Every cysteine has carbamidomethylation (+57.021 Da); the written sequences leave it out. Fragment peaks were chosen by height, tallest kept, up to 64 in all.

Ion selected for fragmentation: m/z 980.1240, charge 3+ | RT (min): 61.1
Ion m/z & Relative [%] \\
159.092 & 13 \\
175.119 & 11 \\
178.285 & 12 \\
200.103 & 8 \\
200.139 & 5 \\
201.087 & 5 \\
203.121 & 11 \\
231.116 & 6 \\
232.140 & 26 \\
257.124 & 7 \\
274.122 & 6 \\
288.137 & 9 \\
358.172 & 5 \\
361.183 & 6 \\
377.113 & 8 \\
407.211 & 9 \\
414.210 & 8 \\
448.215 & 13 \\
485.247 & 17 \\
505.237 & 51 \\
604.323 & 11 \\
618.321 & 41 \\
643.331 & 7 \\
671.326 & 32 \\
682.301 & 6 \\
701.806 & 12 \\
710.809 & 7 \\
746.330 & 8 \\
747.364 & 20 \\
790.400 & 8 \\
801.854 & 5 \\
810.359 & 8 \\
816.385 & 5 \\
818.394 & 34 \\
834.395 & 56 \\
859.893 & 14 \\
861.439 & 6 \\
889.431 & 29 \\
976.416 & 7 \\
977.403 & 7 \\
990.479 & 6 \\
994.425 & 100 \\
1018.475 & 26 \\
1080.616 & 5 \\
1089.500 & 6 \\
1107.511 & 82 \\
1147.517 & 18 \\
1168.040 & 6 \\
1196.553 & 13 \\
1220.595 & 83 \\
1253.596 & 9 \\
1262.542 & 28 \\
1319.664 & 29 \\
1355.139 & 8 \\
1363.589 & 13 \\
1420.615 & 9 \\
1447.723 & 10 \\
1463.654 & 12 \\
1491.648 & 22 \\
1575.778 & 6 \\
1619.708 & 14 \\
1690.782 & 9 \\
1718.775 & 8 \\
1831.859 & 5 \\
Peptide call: DRAAAWFAEEDTGAQVLLCSEIGSEGR
Assignment confidence: 99%
Modified residues: only the fixed ones | Formula: C124H192N36O45S | Calculated monoisotopic mass: 2937.3563 Da | Error: -2.1 ppm | Intensity explained: 90% | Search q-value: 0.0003 | Source protein: RNA polymerase-associated protein RapA (rapA, P60241) | Organism: Escherichia coli | Residues whose order the peaks leave open: D1-A4
Matched peaks: 994.425: y9; 1220.595: y11; 1107.511: y10; 834.395: y8; 505.237: y5; 618.321: y6; 818.394: b7; 671.326: b6; 1319.664: y12; 889.431: b8; 1262.542: b11; 232.140: y2; 1018.475: b9; 1491.648: b14; 747.364: y7; 1147.517: b10; 485.247: b5; 859.893: b16(2+); 1619.708: b15; 448.215: y4; 1363.589: b12; 159.092: immonium W; 1463.654: a14; 701.806: b13-H2O(2+); 175.119: y1; 1447.723: y13; 1420.615: b13; 1690.782: a16; 1718.775: b16; 810.359: b15(2+); 200.103: internal-AQ; 790.400: a7; 377.113: internal-CSE; 414.210: b4; 746.330: b14(2+); 710.809: b13(2+); 976.416: y9-H2O; 257.124: internal-GAQ; 977.403: y9-NH3; 643.331: a6; 682.301: b12(2+); 861.439: a8; 990.479: a9; 1575.778: y15; 274.122: internal-LC; 361.183: y3; 1089.500: y10-H2O; 358.172: internal-TGAQ; 816.385: y8-H2O; 1831.859: b17; 201.087: internal-AE

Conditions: The biological material was derived from Escherichia coli. Experimental condition: run type: fraction series; strain: K12; material: affinity pull-down eluate from cell lysate; genotype: SPA-tagged nusG; treatment: anti-FLAG pull-down, bait NusG; extract: sulfo-SDA crosslinked tryptic peptides, peptide size exclusion fraction; fraction: SEC fraction 07. Proteolysis was carried out with trypsin. The instrument used was Orbitrap Fusion Lumos.